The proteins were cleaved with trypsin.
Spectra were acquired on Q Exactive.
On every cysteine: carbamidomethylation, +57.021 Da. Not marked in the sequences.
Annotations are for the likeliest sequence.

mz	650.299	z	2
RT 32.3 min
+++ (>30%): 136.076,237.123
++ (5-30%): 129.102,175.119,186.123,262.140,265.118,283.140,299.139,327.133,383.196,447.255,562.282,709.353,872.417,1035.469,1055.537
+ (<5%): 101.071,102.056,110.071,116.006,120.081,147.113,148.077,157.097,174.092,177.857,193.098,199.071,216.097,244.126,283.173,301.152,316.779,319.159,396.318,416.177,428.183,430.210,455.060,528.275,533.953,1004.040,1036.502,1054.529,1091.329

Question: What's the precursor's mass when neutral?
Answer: 1298.583 Da. Working: subtract the proton mass 1.00728 from the m/z, then multiply by 2.

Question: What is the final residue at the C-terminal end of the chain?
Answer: Lysine, K.

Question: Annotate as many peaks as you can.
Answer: 147.113: y1+, 262.140: y2+, 447.255: y4+, 562.282: y5+, 709.353: y6+, 872.417: y7+, 1035.469: y8+, 265.118: b2+, 428.183: b3+, 129.102: y1-H2O+, 244.126: y2-H2O+, 237.123: a2+, 186.123: internal GK, 299.139: internal YY-CO, 301.152: internal DGK, 327.133: internal YY, 416.177: internal DGKD, 120.081: Imm-F, 136.076: Imm-Y

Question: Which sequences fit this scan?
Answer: TYYYFDGKDK 0.99